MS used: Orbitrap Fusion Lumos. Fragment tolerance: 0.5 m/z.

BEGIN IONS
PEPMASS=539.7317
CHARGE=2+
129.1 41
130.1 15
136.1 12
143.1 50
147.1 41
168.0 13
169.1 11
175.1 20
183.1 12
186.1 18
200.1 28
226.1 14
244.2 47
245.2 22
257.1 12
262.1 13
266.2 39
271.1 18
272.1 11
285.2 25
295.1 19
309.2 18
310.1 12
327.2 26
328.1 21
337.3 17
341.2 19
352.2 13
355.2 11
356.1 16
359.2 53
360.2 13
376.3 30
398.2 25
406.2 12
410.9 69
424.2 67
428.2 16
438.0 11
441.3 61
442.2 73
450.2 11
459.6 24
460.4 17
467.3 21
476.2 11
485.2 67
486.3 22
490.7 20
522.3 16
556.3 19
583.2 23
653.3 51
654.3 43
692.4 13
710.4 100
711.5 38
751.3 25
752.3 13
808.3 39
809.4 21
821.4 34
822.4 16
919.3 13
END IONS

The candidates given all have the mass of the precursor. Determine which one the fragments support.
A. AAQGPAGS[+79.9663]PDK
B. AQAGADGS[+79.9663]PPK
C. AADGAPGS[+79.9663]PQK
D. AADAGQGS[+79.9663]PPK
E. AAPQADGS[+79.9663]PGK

The peptide is AAQGPAGS[+79.9663]PDK (A). Matched b and y ions: 12 for A, 9 for B, 4 for C, 6 for D and 4 for E.

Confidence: 0.99
Identified fragments:
y8-H3PO4	710.4
y5-H3PO4	485.2
y3	359.2
y7-H3PO4	653.3
b2	143.1
y2-H2O	244.2
y1-H2O	129.1
y1	147.1
y8	808.3
y8-H3PO4 13C	711.5
y7²⁺	376.3
y7	751.3
y5	583.2
y5-H3PO4 13C	486.3
y8 13C	809.4
y3-H2O	341.2
y6-H3PO4	556.3
b3	271.1
y4-H3PO4	428.2
y7 13C	752.3
y3 13C	360.2
y9-NH3	919.3
y2	262.1